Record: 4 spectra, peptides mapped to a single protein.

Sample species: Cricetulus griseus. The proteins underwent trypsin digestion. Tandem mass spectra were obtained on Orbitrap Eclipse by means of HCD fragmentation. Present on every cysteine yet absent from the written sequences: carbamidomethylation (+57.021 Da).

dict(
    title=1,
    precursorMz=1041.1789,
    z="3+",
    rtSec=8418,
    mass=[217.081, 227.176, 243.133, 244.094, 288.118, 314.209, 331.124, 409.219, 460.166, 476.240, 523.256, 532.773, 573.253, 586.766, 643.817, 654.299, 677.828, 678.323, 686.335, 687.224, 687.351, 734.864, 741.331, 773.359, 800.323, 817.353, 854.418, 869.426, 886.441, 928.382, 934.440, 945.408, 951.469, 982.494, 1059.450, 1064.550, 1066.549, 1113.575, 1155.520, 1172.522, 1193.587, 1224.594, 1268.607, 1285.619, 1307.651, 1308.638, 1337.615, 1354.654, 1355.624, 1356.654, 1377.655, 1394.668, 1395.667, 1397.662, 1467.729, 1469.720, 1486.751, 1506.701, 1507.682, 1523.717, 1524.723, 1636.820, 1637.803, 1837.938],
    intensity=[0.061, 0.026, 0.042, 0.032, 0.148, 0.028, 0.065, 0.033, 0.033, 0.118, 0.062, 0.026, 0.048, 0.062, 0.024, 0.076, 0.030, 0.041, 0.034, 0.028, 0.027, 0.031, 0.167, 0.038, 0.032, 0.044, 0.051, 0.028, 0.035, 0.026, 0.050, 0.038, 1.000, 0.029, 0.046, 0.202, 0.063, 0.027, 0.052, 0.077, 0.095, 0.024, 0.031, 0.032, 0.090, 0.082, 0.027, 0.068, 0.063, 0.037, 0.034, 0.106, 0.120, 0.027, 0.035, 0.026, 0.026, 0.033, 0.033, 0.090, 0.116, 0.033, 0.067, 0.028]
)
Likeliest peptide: SEAMNGNLQNILSLLESNELPLSMNSFR (very high, 99%)
Assigned peaks: y8 = 951.469; y9 = 1064.550; y6 = 741.331; b3 = 288.118; y12 13C = 1395.667; y8^2+ = 476.240; y13 13C = 1524.723; y12 = 1394.668; y10 = 1193.587; y13 = 1523.717; y11 = 1307.651; b11 = 1172.522; y5 = 654.299; b13-H2O = 1354.654; int. ESN = 331.124; b13-NH3 = 1355.624; y4 = 523.256; b2 = 217.081; b11-NH3 = 1155.520; y7 = 854.418; y8-NH3 = 934.440; b10 = 1059.450; b8 = 817.353; int. LE = 243.133; b9 = 945.408; b14-H2O = 1467.729; y12-NH3 = 1377.655; y13-NH3 = 1506.701; y3 = 409.219; int. ESNE = 460.166; b8-NH3 = 800.323; b12 = 1285.619; int. NE = 244.094; b12-NH3 = 1268.607; int. ILS = 314.209; y9^2+ = 532.773; b9-NH3 = 928.382; int. IL = 227.176

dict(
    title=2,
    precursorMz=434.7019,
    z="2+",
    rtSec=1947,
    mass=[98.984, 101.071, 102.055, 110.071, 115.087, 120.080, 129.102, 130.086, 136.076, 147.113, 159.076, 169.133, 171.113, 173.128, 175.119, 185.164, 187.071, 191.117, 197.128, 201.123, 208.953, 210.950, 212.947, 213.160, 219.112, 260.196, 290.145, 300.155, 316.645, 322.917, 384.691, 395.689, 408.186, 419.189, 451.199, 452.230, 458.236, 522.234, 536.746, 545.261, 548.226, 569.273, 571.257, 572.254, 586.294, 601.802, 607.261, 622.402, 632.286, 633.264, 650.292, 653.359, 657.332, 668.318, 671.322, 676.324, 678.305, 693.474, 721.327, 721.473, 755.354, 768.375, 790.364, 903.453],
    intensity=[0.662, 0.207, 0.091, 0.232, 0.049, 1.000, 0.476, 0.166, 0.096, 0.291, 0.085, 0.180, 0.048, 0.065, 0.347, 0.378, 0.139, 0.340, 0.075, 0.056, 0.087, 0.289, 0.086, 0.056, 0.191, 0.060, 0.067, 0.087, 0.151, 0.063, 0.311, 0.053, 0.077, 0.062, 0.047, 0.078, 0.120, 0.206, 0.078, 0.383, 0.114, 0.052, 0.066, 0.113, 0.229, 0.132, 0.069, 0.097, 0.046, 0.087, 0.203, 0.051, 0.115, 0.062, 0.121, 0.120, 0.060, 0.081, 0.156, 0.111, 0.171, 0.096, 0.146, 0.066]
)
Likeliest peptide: FAQAEM(+15.99)R (very high, 99%)
Assigned peaks: immonium F = 120.080; y1 = 175.119; a2 = 191.117; y5-CH4SO = 586.294; immonium Q = 101.071; y4 = 522.234; y5 = 650.292; b2 = 219.112; y6 = 721.327; y5-H2O^2+ = 316.645; y4-CH4SO = 458.236; y6-CH4SO = 657.332; immonium E = 102.055; y5-NH3 = 633.264; y3 = 451.199; y5-H2O = 632.286
Probably mixed in: VIGELNKEEDR (3+), giving b2 = 213.160; y2 = 290.145; y3 = 419.189; y4 = 548.226; y5 = 676.324; y6 = 790.364; y7 = 903.453

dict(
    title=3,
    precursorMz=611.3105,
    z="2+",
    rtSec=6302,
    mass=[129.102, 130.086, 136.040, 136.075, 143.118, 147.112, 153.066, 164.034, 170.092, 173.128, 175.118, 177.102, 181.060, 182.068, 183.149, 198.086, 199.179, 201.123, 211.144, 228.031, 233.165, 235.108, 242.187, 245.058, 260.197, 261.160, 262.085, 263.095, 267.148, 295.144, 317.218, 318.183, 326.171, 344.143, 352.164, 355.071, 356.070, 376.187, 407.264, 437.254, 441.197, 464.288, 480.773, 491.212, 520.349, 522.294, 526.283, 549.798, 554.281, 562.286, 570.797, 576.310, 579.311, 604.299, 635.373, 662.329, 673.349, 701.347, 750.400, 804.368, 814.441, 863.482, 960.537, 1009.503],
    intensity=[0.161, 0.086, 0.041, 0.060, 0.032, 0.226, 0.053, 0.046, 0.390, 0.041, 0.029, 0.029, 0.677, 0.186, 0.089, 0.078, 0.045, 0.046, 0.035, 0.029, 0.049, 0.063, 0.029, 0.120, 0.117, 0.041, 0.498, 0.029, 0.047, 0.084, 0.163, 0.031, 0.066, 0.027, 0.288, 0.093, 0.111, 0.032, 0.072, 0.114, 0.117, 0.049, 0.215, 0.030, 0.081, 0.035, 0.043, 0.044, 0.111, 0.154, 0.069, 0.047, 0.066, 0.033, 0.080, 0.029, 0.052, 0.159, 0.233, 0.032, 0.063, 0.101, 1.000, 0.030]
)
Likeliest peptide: NM(+15.99)PIDDLFLK (very high, 99%)
Assigned peaks: y8 = 960.537; b2 = 262.085; y6 = 750.400; y1 = 147.112; y8^2+ = 480.773; y1-H2O = 129.102; int. PIDDLF = 701.347; b2-NH3 = 245.058; int. PIDD = 441.197; y2 = 260.197; int. PIDDL = 554.281; y7 = 863.482; int. PI-CO = 183.149; y1-NH3 = 130.086; y4 = 520.349; y5 = 635.373; b2-CH4SO = 198.086; y3 = 407.264; int. PID = 326.171; precursor-CH4SO^2+ = 579.311; int. LF-CO = 233.165; int. LF = 261.160; int. PI = 211.144; int. DLF = 376.187; int. DDLF = 491.212; y2-H2O = 242.187; int. IDD = 344.143

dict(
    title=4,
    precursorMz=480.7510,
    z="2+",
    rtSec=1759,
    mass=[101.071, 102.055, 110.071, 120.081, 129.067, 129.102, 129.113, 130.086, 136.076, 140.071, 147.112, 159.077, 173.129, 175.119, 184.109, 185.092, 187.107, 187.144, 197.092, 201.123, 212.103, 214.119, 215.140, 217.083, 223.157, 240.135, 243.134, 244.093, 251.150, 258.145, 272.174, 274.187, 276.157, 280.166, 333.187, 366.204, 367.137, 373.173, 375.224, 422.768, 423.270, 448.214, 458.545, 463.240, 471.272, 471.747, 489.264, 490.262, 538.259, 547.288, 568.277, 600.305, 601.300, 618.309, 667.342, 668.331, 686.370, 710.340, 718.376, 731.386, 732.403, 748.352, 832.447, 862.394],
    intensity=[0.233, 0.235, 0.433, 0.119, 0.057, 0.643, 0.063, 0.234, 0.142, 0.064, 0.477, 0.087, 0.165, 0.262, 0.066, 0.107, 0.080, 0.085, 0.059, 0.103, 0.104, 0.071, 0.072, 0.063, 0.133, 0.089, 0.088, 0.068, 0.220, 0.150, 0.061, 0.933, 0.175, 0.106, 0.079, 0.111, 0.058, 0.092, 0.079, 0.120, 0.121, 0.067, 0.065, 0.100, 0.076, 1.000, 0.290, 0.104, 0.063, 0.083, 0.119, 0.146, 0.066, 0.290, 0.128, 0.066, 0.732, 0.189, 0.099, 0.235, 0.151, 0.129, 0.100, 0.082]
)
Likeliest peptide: QTLENVEK (very high, 99%)
Assigned peaks: precursor-H2O^2+ = 471.747; y1-H2O = 129.102; y1 = 147.112; y4 = 489.264; y5 = 618.309; immonium E = 102.055; y6 = 731.386; y1-NH3 = 130.086; a1 = 101.071; y2 = 276.157; y2-H2O = 258.145; y5-H2O = 600.305; b6-H2O = 667.342; b5-H2O = 568.277; y6^2+ = 366.204; b2-H2O = 212.103; y7 = 832.447; y3 = 375.224; b6-NH3 = 668.331

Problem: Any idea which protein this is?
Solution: Leucine-rich PPR motif-containing protein, mitochondrial (Lrpprc, G3GV47).

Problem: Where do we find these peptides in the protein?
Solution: QTLENVEK (287-294), FAQAEMR (506-512), SEAMNGNLQNILSLLESNELPLSMNSFR (513-540), NMPIDDLFLK (1346-1355).

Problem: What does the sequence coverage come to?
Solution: Residues covered: 53; residues in the protein: 1392; coverage: 4%.